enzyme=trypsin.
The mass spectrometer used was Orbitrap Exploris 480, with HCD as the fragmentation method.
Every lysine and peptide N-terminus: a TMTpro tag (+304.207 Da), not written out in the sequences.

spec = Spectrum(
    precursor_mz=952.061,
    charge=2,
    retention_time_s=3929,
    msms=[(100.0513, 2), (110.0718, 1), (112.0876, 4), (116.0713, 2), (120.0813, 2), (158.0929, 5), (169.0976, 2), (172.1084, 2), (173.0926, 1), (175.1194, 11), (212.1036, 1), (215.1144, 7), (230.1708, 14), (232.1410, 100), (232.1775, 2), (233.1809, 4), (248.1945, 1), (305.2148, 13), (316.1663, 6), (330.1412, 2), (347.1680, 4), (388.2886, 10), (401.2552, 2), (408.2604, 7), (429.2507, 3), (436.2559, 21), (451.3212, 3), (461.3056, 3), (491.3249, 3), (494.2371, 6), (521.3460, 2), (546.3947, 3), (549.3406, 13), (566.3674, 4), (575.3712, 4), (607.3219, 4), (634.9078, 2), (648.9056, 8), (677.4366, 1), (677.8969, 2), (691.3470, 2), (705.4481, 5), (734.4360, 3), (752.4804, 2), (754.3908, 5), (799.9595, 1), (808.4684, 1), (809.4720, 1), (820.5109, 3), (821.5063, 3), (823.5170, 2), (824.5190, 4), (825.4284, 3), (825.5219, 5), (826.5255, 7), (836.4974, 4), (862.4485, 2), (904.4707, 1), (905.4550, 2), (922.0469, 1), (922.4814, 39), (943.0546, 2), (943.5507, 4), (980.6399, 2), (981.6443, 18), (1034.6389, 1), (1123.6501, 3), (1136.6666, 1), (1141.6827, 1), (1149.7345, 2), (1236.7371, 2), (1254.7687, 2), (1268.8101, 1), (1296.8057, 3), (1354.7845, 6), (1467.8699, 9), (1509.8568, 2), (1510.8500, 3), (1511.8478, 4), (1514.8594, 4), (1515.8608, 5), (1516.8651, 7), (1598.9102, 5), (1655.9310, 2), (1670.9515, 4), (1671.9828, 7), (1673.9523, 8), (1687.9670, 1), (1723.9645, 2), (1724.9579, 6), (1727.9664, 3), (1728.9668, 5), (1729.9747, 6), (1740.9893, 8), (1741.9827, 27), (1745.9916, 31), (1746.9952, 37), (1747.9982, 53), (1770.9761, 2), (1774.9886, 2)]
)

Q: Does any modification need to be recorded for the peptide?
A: No modification to report.

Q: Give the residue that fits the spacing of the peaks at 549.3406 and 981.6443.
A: Subtraction gives 432.3037, which matches the residue mass of lysine (K) with a TMTpro tag (432.3021).

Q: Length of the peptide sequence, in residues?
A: Its length is 11 residues.

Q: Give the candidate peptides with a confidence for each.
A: {"MLKPAFIFDGR": "99%"}

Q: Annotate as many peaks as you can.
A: imm R-NH3 112.0876; imm F 120.0813; y1-NH3 158.0929; internal-PA 169.0976; y1 175.1194; y2-NH3 215.1144; y2 232.1410; cleaved tag 305.2148; internal-PAF 316.1663; y3-NH3 330.1412; y3 347.1680; a1 408.2604; internal-PAFI 429.2507; b1 436.2559; y4 494.2371; a2 521.3460; internal-LK 546.3947; b2 549.3406; b5-H2O²⁺ 566.3674; b5²⁺ 575.3712; y5 607.3219; b6²⁺ 648.9056; y9²⁺ 677.8969; internal-PAFIFD 691.3470; b7²⁺ 705.4481; y10²⁺ 734.4360; y6 754.3908; y7 825.4284; b9²⁺ 836.4974; y8-H2O 904.4707; y8-NH3 905.4550; y8 922.4814; parent-H2O²⁺ 943.0546; parent-NH3²⁺ 943.5507; b3 981.6443; b5 1149.7345; a6 1268.8101; b6 1296.8057; y9 1354.7845; y10 1467.8699; b9 1671.9828

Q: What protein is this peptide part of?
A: UDP-glucose 6-dehydrogenase (Ugdh, O70475), residues 432 to 442.

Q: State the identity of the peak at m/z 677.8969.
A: Assignment for m/z 677.8969: y9²⁺, i.e. the last 9 residues (KPAFIFDGR), charge 2+.

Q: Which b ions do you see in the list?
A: b1, b2, b3, b5, b6, b7 and b9.